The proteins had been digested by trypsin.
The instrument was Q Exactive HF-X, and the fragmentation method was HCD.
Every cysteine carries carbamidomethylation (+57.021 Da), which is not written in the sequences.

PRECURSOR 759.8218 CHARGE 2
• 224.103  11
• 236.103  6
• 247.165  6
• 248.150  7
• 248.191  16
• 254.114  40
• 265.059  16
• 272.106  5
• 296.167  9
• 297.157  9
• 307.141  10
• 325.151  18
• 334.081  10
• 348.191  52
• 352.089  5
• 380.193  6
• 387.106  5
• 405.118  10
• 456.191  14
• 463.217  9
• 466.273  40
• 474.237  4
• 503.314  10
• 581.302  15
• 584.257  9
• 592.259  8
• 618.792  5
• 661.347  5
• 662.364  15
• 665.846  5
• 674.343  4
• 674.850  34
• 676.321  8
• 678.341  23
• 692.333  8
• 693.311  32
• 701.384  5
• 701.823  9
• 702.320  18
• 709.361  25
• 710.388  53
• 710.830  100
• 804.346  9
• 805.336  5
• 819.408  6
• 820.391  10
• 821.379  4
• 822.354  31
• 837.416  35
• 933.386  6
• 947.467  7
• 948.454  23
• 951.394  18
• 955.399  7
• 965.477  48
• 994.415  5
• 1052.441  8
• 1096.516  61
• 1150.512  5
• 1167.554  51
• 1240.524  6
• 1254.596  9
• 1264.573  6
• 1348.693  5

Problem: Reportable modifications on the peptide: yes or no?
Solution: Yes. To report: phosphorylation on S1 and a heavy SILAC label on R13.

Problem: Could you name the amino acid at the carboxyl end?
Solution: R (arginine).

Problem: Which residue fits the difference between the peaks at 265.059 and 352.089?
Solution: A gap of 87.030 fits serine (S), residue mass 87.032.

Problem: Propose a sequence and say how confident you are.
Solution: S(+79.97)PSAMQQQDGLDR(+6.02)
Probability: 0.98
Also possible: none

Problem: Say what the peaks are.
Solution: 710.830 -> parent-98(2+), 1096.516 -> y9, 1167.554 -> y10, 965.477 -> y8, 466.273 -> y4, 254.114 -> b3-98, 837.416 -> y7, 709.361 -> y6, 948.454 -> y8-17, 325.151 -> b4-98, 265.059 -> b2, 581.302 -> y5, 456.191 -> b5-98, 405.118 -> b4-18, 334.081 -> b3-18, 820.391 -> y7-17, 296.167 -> y2, 584.257 -> b6-98, 1254.596 -> y11, 692.333 -> y6-17, 676.321 -> y12(2+), 955.399 -> b9-98, 947.467 -> y8-18, 819.408 -> y7-18, 1240.524 -> b12-98, 618.792 -> y11-18(2+), 352.089 -> b3, 474.237 -> y8-18(2+)

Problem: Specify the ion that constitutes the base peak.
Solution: The ion at m/z 710.830 is parent-98(2+), corresponding to the whole peptide after loss of phosphoric acid.